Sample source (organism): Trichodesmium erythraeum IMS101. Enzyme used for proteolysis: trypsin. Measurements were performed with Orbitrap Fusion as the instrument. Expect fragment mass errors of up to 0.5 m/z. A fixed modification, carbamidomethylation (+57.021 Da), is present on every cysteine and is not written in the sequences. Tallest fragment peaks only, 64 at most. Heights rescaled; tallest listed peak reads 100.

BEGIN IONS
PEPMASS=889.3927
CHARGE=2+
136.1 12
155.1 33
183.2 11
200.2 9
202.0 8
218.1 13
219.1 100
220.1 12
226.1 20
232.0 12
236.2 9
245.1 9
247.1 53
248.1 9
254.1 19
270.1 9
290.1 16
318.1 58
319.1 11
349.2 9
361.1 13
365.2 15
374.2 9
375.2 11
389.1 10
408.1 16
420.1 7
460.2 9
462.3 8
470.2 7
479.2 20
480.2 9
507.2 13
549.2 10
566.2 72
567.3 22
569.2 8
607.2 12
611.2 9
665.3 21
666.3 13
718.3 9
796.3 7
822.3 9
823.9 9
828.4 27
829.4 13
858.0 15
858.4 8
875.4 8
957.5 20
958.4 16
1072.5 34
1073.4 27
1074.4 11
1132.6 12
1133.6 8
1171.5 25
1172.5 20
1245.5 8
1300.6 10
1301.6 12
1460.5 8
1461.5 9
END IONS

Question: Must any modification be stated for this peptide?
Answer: Yes: oxidation on M1.

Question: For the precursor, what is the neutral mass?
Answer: 1776.771 Da, obtained as 2 × (m/z − 1.00728).

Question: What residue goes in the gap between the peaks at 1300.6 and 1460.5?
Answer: Spacing 159.9 -> cysteine (C) with carbamidomethylation, residue mass 160.0.

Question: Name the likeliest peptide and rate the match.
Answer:
  M[Oxidation]VACEVDEYVSNFAK | 0.99

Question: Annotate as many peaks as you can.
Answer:
ion	m/z
Y immonium	136.1
y2-18	200.2
y2	218.1
a2	219.1
b2	247.1
a3	290.1
b3	318.1
y3	365.2
b4-18	460.2
y4-17	462.3
y8-18^2	470.2
y4	479.2
y5-17	549.2
y5	566.2
y5+i	567.3
b5	607.2
y6	665.3
y7	828.4
y7+i	829.4
y8	957.5
y9	1072.5
y9+i	1073.4
y10	1171.5
y10+i	1172.5
y11	1300.6
y12	1460.5
y12+i	1461.5

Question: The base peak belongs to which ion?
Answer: Identity of m/z 219.1: a2 - the first 2 residues (MV), charge 1+, minus CO.

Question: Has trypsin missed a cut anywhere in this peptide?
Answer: None were missed.

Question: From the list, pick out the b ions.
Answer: b2, b3 and b5.